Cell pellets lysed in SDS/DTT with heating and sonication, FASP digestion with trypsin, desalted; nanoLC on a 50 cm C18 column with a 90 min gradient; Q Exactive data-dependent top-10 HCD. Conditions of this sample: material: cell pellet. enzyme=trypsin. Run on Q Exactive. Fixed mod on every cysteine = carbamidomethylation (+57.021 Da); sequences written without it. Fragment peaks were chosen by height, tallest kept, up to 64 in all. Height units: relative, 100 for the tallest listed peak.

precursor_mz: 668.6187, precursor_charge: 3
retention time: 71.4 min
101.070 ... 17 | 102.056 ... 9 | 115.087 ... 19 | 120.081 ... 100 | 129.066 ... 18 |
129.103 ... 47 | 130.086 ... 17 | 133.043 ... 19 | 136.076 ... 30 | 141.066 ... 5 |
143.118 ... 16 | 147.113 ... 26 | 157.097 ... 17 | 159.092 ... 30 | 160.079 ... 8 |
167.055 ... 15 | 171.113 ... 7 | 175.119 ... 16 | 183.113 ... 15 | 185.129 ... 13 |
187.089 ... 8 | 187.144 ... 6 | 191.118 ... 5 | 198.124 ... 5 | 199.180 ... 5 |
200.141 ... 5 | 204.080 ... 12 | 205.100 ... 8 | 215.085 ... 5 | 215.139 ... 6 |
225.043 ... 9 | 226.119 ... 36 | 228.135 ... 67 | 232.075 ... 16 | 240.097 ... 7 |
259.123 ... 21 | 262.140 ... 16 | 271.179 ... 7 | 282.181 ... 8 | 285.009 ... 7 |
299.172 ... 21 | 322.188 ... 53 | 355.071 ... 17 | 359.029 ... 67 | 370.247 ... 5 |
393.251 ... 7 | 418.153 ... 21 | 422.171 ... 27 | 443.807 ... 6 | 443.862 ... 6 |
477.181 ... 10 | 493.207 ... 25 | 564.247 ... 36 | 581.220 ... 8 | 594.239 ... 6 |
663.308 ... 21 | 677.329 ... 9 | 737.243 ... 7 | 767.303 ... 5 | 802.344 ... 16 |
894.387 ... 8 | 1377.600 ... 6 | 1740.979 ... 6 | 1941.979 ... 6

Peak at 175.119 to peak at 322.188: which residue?
Observed 147.069, residue mass 147.068, matched to phenylalanine (F).

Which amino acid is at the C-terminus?
Arginine [R].

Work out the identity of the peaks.
| m/z | ion |
|---|---|
| 175.119 | y1 |
| 322.188 | y2 |
| 663.308 | y5 |
| 894.387 | y7 |
| 232.075 | b2 |
| 418.153 | b3 |
| 581.220 | b4 |
| 767.303 | b5 |
| 133.043 | a1 |
| 204.080 | a2 |
| 102.056 | imm(E) |
| 120.081 | imm(F) |
| 136.076 | imm(Y) |
| 159.092 | imm(W) |

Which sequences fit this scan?
CAWYWITECAPEDFR (confidence 99%)